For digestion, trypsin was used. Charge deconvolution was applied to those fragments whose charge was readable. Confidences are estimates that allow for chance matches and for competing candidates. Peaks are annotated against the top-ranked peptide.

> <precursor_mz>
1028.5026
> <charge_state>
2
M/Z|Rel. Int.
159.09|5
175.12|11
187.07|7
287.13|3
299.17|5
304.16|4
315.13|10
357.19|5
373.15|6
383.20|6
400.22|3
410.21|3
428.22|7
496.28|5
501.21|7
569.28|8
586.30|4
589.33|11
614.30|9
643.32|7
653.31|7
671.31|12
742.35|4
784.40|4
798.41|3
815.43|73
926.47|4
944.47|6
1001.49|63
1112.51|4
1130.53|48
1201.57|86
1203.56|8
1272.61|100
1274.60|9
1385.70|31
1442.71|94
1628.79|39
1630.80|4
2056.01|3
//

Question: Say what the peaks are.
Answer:
175.12,y1
304.16,y2
589.33,y5
815.43,y7
944.47,y8
1001.49,y9
1130.53,y10
1201.57,y11
1272.61,y12
1385.70,y13
1442.71,y14
1628.79,y15
299.17,b4
614.30,b6
671.31,b7
784.40,b8
926.47,b10
287.13,y2-17
400.22,y3-17
410.21,b5-18
653.31,b7-18
586.30,a6
643.32,a7
2056.01,prec
187.07,int(GE)
315.13,int(GAGE)
357.19,int(WGL)
373.15,int(GEW)
159.09,W immonium

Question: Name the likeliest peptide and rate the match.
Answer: IGAGEWGLAAEGEPETAIER, 99%

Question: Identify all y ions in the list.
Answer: y1, y2, y5, y7, y8, y9, y10, y11, y12, y13, y14 and y15.

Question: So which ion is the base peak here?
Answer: m/z: 1272.61 | Ion: y12 | Description: the last 12 residues (AAEGEPETAIER), charge 1+